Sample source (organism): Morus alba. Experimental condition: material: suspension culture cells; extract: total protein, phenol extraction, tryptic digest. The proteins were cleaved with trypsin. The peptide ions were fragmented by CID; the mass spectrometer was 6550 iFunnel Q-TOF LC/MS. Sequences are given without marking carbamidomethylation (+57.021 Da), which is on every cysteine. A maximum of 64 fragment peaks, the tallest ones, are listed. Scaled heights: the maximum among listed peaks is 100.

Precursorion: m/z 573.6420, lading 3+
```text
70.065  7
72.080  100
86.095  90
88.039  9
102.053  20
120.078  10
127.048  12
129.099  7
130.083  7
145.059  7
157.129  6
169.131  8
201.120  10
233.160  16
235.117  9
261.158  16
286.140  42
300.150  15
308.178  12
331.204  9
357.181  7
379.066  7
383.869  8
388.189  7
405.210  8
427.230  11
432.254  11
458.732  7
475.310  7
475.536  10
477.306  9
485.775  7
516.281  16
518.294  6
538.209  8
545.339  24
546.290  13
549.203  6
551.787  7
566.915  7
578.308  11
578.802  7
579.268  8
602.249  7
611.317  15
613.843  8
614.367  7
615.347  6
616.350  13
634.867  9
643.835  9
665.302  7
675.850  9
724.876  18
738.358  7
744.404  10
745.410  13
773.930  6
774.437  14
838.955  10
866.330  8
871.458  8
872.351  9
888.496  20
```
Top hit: GDLFLADVNTQLK[Carbamyl]NK - medium or GDLFLADVNTQLKNK[Carbamyl] - very low
These differ only in where the modification sits.
Source protein: Mitochondrial outer membrane protein porin of 34 kDa (L484_001516, W9QZM5) | Measured neutral mass: 1717.904 Da
Annotated peaks for the leading candidate:
mz,ion
72.08,Imm-V
86.10,Imm-L/I
286.14,b3
545.34,y4
888.50,y7
261.16,y2
774.44,y6
546.29,b5
432.25,y3
578.31,y10-H2O^2
120.08,Imm-F
88.04,Imm-D
871.46,y7-NH3
485.78,y8-NH3^2
551.79,y9^2
145.06,a2
578.80,y10-NH3^2
518.29,a5
773.93,y13^2